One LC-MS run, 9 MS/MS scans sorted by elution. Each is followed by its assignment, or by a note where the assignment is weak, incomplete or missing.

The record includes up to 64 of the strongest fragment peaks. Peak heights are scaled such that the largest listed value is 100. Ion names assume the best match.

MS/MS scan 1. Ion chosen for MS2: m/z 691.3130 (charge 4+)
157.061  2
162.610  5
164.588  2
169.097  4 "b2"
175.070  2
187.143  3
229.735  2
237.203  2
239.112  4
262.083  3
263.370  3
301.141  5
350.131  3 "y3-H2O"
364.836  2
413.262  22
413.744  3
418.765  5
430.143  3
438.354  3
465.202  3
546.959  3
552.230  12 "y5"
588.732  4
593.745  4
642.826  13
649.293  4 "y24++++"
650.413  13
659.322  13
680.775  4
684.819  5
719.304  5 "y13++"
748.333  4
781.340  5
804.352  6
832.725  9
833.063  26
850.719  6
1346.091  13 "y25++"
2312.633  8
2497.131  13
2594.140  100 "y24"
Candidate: APPGVPSRPNKGS(+79.97)PSHSENPHPSFDS
P(correct): 50%
Could also be: APPGVPS(+79.97)RPNKGSPSHSENPHPSFDS, probability 10%
Precursor neutral mass: 2761.223 Da

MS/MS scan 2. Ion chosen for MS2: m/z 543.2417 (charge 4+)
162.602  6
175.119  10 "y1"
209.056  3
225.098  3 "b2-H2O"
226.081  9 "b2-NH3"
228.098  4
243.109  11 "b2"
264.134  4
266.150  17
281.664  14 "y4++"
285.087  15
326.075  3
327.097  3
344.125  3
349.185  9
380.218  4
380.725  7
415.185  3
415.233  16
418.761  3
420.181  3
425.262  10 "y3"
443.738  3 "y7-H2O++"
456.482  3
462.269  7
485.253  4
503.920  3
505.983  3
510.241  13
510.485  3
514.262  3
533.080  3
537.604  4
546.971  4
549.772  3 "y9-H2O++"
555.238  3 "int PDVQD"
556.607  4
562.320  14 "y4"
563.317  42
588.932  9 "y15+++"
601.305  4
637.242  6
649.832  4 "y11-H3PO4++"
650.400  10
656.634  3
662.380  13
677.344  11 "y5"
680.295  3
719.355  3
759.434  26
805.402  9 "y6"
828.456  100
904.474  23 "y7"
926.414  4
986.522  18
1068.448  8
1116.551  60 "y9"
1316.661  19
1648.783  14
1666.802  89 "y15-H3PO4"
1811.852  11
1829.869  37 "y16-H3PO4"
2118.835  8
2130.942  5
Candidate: NQYGSSHS(+79.97)LPDVQDHHIR
P(correct): 70%
Could also be: NQYGS(+79.97)SHSLPDVQDHHIR, probability 20%; NQYGSS(+79.97)HSLPDVQDHHIR, probability 10%
Protein: LOW QUALITY PROTEIN: protein bassoon (bsnb, A0A6P6QFA5) | Protein positions: 3322-3339 | Precursor neutral mass: 2168.938 Da

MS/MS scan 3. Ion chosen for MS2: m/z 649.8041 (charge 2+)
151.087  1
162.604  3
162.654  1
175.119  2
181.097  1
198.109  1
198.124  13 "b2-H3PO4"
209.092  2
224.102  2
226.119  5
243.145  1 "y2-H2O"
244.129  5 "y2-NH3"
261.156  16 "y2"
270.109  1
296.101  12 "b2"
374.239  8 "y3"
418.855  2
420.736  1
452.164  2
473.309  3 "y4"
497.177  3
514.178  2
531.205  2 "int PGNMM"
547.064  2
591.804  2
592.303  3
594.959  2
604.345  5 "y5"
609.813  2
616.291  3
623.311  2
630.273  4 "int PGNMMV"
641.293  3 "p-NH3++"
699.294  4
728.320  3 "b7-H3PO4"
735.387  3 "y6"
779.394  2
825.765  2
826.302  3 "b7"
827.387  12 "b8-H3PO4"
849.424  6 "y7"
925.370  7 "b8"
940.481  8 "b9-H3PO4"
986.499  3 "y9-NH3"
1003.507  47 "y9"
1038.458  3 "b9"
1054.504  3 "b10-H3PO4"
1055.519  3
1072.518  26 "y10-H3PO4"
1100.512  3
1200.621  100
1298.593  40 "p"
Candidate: KS(+79.97)PGNMMVINK
P(correct): 99%
Precursor error: +1.0 ppm | Bond coverage: 7 of 10 | Precursor neutral mass: 1297.594 Da

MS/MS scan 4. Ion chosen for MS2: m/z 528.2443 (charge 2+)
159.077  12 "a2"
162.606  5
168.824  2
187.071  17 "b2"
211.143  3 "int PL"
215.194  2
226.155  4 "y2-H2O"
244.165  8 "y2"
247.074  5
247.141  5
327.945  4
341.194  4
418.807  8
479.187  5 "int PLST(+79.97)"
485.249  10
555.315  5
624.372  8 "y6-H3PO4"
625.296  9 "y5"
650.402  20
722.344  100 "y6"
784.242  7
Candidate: GEFPLST(+79.97)PK
P(correct): 65%
Could also be: GEFPLS(+79.97)TPK, probability 30%
Precursor neutral mass: 1054.474 Da

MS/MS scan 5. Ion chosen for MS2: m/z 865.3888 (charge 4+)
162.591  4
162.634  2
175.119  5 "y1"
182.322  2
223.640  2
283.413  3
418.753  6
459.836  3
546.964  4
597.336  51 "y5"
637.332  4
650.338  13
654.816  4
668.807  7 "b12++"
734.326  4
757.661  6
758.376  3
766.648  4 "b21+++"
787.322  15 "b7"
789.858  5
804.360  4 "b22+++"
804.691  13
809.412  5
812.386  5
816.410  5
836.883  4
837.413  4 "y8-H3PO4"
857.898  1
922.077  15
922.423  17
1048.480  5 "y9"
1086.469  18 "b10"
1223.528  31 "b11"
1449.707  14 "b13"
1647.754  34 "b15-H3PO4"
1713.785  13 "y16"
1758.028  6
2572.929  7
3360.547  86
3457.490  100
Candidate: REEAEGDLGEHLIES(+79.97)PGSSSHLLGNS(+79.97)PPLDR
P(correct): 75%
Could also be: REEAEGDLGEHLIESPGSSS(+79.97)HLLGNS(+79.97)PPLDR, probability 5%
Precursor neutral mass: 3457.526 Da

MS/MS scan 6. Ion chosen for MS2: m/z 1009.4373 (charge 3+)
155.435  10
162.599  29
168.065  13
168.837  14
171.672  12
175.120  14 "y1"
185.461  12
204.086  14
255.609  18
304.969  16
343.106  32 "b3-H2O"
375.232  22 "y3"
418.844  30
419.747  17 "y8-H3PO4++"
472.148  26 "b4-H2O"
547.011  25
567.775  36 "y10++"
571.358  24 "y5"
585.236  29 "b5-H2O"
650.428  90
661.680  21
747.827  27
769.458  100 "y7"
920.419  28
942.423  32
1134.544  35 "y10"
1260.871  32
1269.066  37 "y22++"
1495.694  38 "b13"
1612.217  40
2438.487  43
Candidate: EC(+57.02)AEILLQHGC(+57.02)PSETS(+79.97)PTS(+79.97)PTPVLSR
P(correct): 50%
Could also be: EC(+57.02)AEILLQHGC(+57.02)PS(+79.97)ETSPTS(+79.97)PTPVLSR, probability 25%; EC(+57.02)AEILLQHGC(+57.02)PSET(+79.97)SPTS(+79.97)PTPVLSR, probability 5%
Protein: Arf-GAP with GTPase, ANK repeat and PH domain-containing protein 1-like isoform X1 (LOC113041595, A0A6P6J6Q6) | Protein positions: 1089-1114 | Precursor neutral mass: 3025.290 Da

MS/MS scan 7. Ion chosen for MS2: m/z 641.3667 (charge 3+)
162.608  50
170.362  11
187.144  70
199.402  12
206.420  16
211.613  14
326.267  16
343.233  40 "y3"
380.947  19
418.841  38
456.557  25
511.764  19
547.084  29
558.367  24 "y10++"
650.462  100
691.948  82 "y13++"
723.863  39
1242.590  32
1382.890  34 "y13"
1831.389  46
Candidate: T(+79.97)LSSAGPIPIRPPIVPVK
P(correct): 40%
Could also be: TLS(+79.97)SAGPIPIRPPIVPVK, probability 15%; TLSS(+79.97)AGPIPIRPPIVPVK, probability 5%
Precursor neutral mass: 1921.078 Da

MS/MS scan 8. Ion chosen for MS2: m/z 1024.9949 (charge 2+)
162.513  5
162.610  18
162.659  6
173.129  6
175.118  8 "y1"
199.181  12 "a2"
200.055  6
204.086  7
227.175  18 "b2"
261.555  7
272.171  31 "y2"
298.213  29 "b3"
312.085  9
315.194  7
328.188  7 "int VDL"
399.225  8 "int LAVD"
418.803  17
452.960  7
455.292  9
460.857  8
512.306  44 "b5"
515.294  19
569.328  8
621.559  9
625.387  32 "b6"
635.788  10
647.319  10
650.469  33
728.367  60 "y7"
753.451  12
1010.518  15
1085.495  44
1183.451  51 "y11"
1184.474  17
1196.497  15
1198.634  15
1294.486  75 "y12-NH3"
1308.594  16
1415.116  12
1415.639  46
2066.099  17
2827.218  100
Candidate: ILAVDLIQGAC(+57.02)S(+79.97)PGSSQPR
P(correct): 90%
Precursor error: -0.5 ppm | Bond coverage: 8 of 18 | Precursor neutral mass: 2047.975 Da

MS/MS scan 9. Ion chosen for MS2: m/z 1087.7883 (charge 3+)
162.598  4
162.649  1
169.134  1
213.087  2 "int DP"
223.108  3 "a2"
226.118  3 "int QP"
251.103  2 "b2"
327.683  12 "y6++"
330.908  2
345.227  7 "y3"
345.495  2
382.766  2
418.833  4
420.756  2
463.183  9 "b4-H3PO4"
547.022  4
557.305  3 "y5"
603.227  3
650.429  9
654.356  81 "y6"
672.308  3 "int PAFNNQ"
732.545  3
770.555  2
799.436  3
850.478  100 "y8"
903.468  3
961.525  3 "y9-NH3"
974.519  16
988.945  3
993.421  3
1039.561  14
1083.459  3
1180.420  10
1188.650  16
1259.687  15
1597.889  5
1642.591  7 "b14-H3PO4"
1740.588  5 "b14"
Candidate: SYET(+79.97)PPPS(+79.97)PC(+57.02)AFMDPAFNNQPVPPDAVR
P(correct): 85%
Could also be: S(+79.97)YETPPPS(+79.97)PC(+57.02)AFMDPAFNNQPVPPDAVR, probability 5%
Precursor error: +1.4 ppm | Bond coverage: 6 of 27 | Protein: MAGUK p55 subfamily member 2-like isoform X1 (LOC113111909, A0A6P6QHI1) | Protein positions: 122-149 | Precursor neutral mass: 3260.343 Da

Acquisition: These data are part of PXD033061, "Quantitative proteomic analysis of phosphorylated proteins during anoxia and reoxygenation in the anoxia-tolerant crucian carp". Organism of origin: Carassius carassius. The study asks how protein phosphorylation in the brain and liver of the anoxia-tolerant crucian carp changes during anoxia and reoxygenation. Fish were kept 5 days in normoxia, 5 days in anoxia, or 5 days in anoxia followed by 1 day of reoxygenation, and phosphopeptides were quantified label-free. This deposit holds only brain runs. Sample conditions: material: brain; extract: phosphopeptides (TiO2 enrichment). Protein digestion was performed with trypsin. Spectra were acquired on Q Exactive.